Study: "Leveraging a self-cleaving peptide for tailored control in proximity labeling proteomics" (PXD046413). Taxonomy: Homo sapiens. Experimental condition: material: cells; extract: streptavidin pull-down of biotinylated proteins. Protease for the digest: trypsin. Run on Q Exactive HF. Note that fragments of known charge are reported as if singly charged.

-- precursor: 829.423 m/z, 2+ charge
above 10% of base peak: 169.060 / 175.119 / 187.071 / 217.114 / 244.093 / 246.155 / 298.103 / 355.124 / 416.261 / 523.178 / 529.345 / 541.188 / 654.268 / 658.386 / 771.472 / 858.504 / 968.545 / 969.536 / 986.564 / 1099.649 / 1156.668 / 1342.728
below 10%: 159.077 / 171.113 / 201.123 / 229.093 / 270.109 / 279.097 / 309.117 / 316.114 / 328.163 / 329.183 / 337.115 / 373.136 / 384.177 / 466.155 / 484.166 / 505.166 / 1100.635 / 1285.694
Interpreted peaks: 175.119 is y1+ +R | 246.155 is y2+ +A | 416.261 is y4+ +GI | 529.345 is y5+ +I | 658.386 is y6+ +E | 771.472 is y7+ +L | 858.504 is y8+ +S | 986.564 is y9+ +Q | 1099.649 is y10+ +L | 1156.668 is y11+ +G | 1342.728 is y13+ +GE | 187.071 is b2+ +EG | 316.114 is b3+ +E | 373.136 is b4+ +G | 968.545 is y9-H2O+ | 969.536 is y9-NH3+ | 169.060 is b2-H2O+ | 298.103 is b3-H2O+ | 355.124 is b4-H2O+ | 484.166 is b5-H2O+ | 541.188 is b6-H2O+ | 654.268 is b7-H2O+ | 159.077 is a2+ | 171.113 is int(GL) | 201.123 is int(SL) | 244.093 is int(GEG) | 329.183 is int(LQS)
Best candidate: EGEGEGLQSLEIGIAR, secure, 99%
PTMs: none | Calculated monoisotopic mass: 1656.8319 Da | Intensity explained: 87% | Bond coverage: 13 of 15 | Source protein: Protein AHNAK2 (AHNAK2, Q8IVF2) | Organism: Homo sapiens | Residues whose order the peaks leave open: E1-G2, G13-I14